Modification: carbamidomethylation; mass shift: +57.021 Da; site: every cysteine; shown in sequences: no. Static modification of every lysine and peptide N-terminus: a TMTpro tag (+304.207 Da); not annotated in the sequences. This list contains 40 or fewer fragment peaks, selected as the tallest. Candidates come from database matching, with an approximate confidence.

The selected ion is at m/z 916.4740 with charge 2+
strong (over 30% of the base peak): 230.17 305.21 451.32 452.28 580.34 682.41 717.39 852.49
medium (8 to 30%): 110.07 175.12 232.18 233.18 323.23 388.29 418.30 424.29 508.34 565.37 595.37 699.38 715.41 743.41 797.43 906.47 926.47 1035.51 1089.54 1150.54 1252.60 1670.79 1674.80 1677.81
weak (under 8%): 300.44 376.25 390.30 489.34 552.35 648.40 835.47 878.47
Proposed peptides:
- FQYYEDSSGK (99%)
Mods: only the fixed ones; Formula: C71[13C]14H124N14[15N]4O26; Monoisotopic mass: 1830.9285 Da; Mass error: +2.7 ppm; Cleavages seen: 9 of 9; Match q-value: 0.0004; Source protein: Integrin beta-3 (ITGB3, P05106); Residues: 693-702; Taxon: Homo sapiens; Order not shown by the fragments: none
Interpreted peaks: b1 at 452.28, y1 at 451.32, tag ion at 305.21, b2 at 580.34, y4 at 682.41, b3 at 743.41, b6 at 1150.54, a1 at 424.29, b4 at 906.47, y5 at 797.43, y7 at 1089.54, y2 at 508.34, b5 at 1035.51, y3 at 595.37, y6 at 926.47, a3 at 715.41, y8 at 1252.60, a4 at 878.47, a2 at 552.35

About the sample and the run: Species sampled: Homo sapiens. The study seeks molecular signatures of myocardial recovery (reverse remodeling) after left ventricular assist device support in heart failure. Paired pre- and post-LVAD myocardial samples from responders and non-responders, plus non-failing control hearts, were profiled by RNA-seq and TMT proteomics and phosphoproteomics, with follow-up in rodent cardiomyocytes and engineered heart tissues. Proteins were subjected to digestion with trypsin. What were the spectra measured on? Q Exactive HF-X. Note that fragments of known charge are reported as if singly charged.